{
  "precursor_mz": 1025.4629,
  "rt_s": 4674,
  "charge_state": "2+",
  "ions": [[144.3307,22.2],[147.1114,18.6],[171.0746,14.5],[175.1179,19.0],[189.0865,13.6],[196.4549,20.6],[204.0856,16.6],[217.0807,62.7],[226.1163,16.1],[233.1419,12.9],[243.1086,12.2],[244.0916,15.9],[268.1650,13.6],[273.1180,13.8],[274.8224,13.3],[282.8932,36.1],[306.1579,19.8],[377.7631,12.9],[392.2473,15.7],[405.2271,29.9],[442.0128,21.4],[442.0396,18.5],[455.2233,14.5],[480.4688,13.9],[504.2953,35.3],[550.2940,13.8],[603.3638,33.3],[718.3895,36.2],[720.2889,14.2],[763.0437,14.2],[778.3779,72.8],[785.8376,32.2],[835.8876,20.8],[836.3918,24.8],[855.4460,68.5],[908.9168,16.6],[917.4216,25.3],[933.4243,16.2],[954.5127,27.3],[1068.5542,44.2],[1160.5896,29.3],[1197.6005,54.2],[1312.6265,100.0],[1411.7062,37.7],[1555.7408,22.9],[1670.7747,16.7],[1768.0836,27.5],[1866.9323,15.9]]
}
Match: SEYDGSVDENVHDVVVMR
How sure: confident
Could also be: none
PTMs: none
Molecular formula: C85H132N24O33S
Share of listed intensity explained: 64%
Bond coverage: 15 of 17
Protein match: Uncharacterized LOC115591284 (LOC115591284, A0A671UTC1)
Location: 260-277
Neutral mass: 2048.911 Da
Order not shown by the fragments: S1-E2, G5-S6
Assigned peaks:
175.1179  y1
189.0865  a2
217.0807  b2
244.0916  EN internal
306.1579  y2
405.2271  y3
504.2953  y4
603.3638  y5
718.3895  y6
720.2889  b7-H2O
778.3779  y14++
835.8876  y15++
836.3918  y15++ 13C
855.4460  y7
908.9168  y16-NH3++
917.4216  y16++
954.5127  y8
1068.5542  y9
1197.6005  y10
1312.6265  y11
1411.7062  y12
1555.7408  y14
1670.7747  y15

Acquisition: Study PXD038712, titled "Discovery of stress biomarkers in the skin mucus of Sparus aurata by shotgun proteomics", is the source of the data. The sample was obtained from Sparus aurata. Cleaved with trypsin. Instrument | Q Exactive.